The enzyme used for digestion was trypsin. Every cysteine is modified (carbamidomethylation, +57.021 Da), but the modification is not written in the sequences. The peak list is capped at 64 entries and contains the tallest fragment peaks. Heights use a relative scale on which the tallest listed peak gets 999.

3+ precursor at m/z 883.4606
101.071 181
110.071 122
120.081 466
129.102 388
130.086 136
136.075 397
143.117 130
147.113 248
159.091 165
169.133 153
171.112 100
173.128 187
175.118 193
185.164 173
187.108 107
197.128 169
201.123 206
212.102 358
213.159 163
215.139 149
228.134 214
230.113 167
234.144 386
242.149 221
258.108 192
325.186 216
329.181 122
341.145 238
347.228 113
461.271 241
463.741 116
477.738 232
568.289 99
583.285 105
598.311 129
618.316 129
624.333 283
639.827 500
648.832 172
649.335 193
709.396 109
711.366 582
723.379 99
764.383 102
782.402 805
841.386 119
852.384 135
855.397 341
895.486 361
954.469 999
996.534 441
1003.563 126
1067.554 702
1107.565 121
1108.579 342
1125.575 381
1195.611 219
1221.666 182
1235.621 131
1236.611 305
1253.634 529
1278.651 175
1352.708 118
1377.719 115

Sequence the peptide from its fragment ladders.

The precursor ion (m/z 883.4606, charge 3+) has a neutral mass of 2647.360 Da.

From the C-terminus, the y series, with water plus one proton (19.018) as its origin:
y1 147.113: +128.095 = K
y2 234.144: +87.031 = S
y3 347.228: +113.084 = L/I
y4 461.271: +114.043 = N
y5 624.333: +163.062 = Y
y6 711.366: +87.033 = S
y7 782.402: +71.036 = A
y8 895.486: +113.084 = L/I
y9 996.534: +101.048 = T
y10 1125.575: +129.041 = E
y11 1253.634: +128.059 = Q
y12 1352.708: +99.074 = V
Gap between the last y ion and the whole peptide (MH+): 1295.66 = a gap, not read here

b series read N-terminus first; origin at a proton (1.007):
b2 171.112: +170.105 = a gap consistent with A + V, or G + L/I
b ion 855.397: +684.285 = a gap, not read here
b ion 954.469: +99.072 = V
b ion 1067.554: +113.085 = L/I
b ion 1195.611: +128.057 = Q

From b 1195.611, y 1352.708 and the neutral mass: 101.06 = T

Together the steps give [170.105][684.285]VLQTVQETLASYNLSK, with each open stretch written as its mass. I and L are not distinguished.

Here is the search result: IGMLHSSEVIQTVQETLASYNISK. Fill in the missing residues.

170.105: IG, 170.106 by calculation
684.285: MLHSSE, 684.290 by calculation
Calculated mass 2647.353 Da; observed 2647.360 Da.

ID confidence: 99%
Annotation: 147.11 is y_1; 234.14 is y_2; 347.23 is y_3; 461.27 is y_4; 624.33 is y_5; 711.37 is y_6; 782.40 is y_7; 895.49 is y_8; 996.53 is y_9; 1125.58 is y_10; 1253.63 is y_11; 1352.71 is y_12; 171.11 is b_2; 855.40 is b_8; 954.47 is b_9; 477.74 is b_9(2+); 1067.55 is b_10; 1195.61 is b_11; 598.31 is b_11(2+); 648.83 is b_12(2+); 129.10 is y_1-H2O; 130.09 is y_1-NH3; 1107.57 is y_10-H2O; 1235.62 is y_11-H2O; 1236.61 is y_11-NH3; 618.32 is y_11-H2O(2+); 1278.65 is b_12-H2O; 639.83 is b_12-H2O(2+); 1377.72 is b_13-H2O; 143.12 is a_2; 173.13 is int. TV-CO; 185.16 is int. VI-CO; 197.13 is int. TL-H2O; 201.12 is int. TV; 212.10 is int. QT-H2O; 213.16 is int. VI; 215.14 is int. TL; 228.13 is int. VQ; 230.11 is int. QT; 242.15 is int. IQ; 258.11 is int. QE; 329.18 is int. QTV; 101.07 is imm Q; 110.07 is imm H; 136.08 is imm Y; 649.34 is b_12(2+) iso1